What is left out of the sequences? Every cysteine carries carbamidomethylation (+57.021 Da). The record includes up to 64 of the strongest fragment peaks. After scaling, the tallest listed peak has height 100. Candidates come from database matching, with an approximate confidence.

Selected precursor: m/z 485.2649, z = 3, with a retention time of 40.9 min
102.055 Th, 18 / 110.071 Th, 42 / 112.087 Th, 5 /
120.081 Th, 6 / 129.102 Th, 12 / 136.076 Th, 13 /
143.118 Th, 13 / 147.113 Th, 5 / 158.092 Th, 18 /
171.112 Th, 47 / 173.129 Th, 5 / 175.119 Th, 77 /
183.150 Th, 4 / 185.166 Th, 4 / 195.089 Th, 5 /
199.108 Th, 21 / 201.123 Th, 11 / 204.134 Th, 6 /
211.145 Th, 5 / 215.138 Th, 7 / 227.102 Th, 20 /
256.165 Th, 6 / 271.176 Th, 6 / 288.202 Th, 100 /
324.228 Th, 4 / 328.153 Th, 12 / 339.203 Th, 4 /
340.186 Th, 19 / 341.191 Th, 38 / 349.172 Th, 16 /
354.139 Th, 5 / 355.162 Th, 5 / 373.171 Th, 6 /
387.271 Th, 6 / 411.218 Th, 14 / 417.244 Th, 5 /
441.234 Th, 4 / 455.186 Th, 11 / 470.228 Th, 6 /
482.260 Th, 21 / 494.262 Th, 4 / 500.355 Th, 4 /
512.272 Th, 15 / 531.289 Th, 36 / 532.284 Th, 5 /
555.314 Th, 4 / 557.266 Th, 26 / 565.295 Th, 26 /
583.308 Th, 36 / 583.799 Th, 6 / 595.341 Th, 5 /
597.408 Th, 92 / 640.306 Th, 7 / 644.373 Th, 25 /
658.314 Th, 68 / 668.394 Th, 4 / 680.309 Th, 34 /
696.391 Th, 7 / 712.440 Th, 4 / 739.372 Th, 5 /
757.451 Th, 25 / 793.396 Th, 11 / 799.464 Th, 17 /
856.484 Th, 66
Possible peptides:
1. DRRPGDILNEIR (0.90)
Mods: none
Elemental formula: C60H104N22O20
Precursor error: -4.7 ppm
Matched intensity: 33%
Bonds covered: 6 of 11
Residues the ladder does not order: D1-D6
Ions assigned:
  288.202 y(2)
  175.119 y(1)
  531.289 y(4)
  680.309 b(6)-NH3
  644.373 y(5)
  757.451 y(6)
  158.092 y(1)-NH3
  102.055 imm(E)
  349.172 b(6)^2
  793.396 b(7)-NH3
  583.799 b(10)^2
  271.176 y(2)-NH3
  112.087 imm(R-NH3)
  417.244 y(3)
Probable second peptide in the scan: TPELAAIVTSEHGK (3+, m/z 484.93): y(1) 147.113, b(2) 199.108, y(2) 204.134, b(3) 328.153, y(3) 341.191, b(4) 441.234, b(5) 512.272, y(5) 557.266, b(6) 583.308, y(6) 658.314, b(7) 696.391

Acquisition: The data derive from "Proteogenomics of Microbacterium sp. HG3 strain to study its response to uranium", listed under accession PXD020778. Sample source (organism): Microbacterium sp. Conditions of this sample: strain: HG3. Proteins were digested with trypsin. Instrument | Q Exactive HF.